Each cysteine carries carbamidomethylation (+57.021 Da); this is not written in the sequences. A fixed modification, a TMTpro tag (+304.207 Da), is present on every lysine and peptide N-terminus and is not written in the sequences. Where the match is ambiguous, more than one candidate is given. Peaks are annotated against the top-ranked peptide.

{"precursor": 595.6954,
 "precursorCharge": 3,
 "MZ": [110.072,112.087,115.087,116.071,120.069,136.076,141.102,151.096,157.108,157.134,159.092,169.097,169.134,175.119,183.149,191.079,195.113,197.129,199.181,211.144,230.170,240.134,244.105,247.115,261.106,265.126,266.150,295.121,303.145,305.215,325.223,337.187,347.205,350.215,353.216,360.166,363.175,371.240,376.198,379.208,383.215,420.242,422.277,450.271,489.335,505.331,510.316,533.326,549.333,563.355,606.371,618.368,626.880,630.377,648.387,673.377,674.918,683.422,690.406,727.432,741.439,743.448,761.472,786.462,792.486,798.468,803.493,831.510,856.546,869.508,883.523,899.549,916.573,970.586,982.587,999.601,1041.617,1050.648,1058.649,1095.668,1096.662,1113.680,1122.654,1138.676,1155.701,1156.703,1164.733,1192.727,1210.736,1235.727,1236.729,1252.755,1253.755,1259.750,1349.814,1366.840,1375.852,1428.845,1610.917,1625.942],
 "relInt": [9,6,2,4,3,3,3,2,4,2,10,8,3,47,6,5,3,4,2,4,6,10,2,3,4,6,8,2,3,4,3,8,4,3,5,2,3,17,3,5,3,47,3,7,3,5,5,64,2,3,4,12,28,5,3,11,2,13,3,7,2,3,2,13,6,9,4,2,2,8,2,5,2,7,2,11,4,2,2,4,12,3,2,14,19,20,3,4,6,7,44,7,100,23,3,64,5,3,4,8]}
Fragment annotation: 175.12: y1 +R; 371.24: y3 +PV; 690.41: y5 +YR; 803.49: y6 +L; 916.57: y7 +L; 1058.65: y9 +AA; 1155.70: y10 +P; 1252.76: y11 +P; 626.88: y11 2+; 683.42: y12 2+ +L; 420.24: b1 +D; 533.33: b2 +L; 630.38: b3 +P; 727.43: b4 +P; 798.47: b5 +A; 869.51: b6 +A; 982.59: b7 +L; 1095.67: b8 +L; 157.11: y1-H2O; 510.32: y4-NH3; 673.38: y5-NH3; 786.46: y6-NH3; 899.55: y7-NH3; 970.59: y8-NH3; 1041.62: y9-NH3; 1138.68: y10-NH3; 1235.73: y11-NH3; 618.37: y11-NH3 2+; 505.33: a2; 141.10: internal PA-CO; 169.10: internal PA; 169.13: internal PV-CO; 183.15: internal LP-CO; 195.11: internal PP; 197.13: internal PV; 211.14: internal LP; 240.13: internal PAA; 266.15: internal PPA; 337.19: internal PPAA; 353.22: internal PAAL; 450.27: internal PPAAL; 563.36: internal PPAALL; 112.09: imm. R-NH3; 136.08: imm. Y; 305.22: cleaved tag; 1156.70: y10 isotope
What it could be:
1. DLPPAALLYRPVR (99%)
PTMs: only the fixed ones
Elemental formula: C77[13C]7H138N20[15N]2O20
Error: +0.6 ppm
Share of listed intensity explained: 53%
Bonds covered: 10 of 12
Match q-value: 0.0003
Organism: Homo sapiens
Precursor neutral mass: 1784.064 Da
Order not fixed by the main ion series: Y9-R10, P11-V12

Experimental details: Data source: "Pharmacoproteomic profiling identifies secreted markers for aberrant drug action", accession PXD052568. Sample from Homo sapiens. Secretome or cell samples prepared by SP3 with trypsin/LysC digestion, TMT or TMTpro labelling, and high-pH reversed-phase fractionation. Nano-LC C18 (50 cm) separation, data-dependent HCD on Q Exactive or Orbitrap Fusion Lumos. The sample: strain: HepaRG. For digestion, trypsin was used.